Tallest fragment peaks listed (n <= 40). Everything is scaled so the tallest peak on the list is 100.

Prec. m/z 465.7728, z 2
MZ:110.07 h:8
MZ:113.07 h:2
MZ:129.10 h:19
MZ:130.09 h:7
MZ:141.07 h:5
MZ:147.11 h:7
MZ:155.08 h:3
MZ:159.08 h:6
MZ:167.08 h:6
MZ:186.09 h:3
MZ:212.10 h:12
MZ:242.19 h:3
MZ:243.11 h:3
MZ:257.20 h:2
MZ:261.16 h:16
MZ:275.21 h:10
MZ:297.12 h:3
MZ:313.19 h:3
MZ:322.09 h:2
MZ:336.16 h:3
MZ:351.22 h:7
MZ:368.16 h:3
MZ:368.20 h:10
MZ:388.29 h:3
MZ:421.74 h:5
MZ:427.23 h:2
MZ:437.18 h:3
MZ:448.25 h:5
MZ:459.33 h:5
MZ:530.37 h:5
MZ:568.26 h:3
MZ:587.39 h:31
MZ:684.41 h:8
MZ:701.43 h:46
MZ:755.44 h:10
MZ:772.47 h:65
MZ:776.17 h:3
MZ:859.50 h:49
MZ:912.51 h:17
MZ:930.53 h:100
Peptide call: ASANGAAIKK
P(correct): 99%
Modifications: none
Mass error: +1.7 ppm
Cleavages seen: 9 of 9
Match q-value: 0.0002
Precursor neutral mass: 929.531 Da
Residues whose order the peaks leave open: none
Fragment matches:
y1-H2O	129.10
y1-NH3	130.09
b2-H2O	141.07
y1	147.11
b2	159.08
int. AN	186.09
b3-H2O	212.10
int. IK	242.19
int. ANG	243.11
y2-H2O	257.20
y2	275.21
int. GAAI	313.19
y7²⁺	351.22
y3	388.29
y9-NH3²⁺	421.74
y4	459.33
y5	530.37
y6	587.39
y7-NH3	684.41
y7	701.43
y8-NH3	755.44
y8	772.47
y9	859.50

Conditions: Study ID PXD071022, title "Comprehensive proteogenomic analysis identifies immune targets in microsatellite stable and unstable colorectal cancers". Sample from Homo sapiens. Sample conditions: material: primary tumor tissue (colon); clinical group: colorectal adenocarcinoma; extract: HLA class I peptides (W6/32 immunoprecipitation). There was no protease digestion in this experiment. The instrument used was Orbitrap Ascend.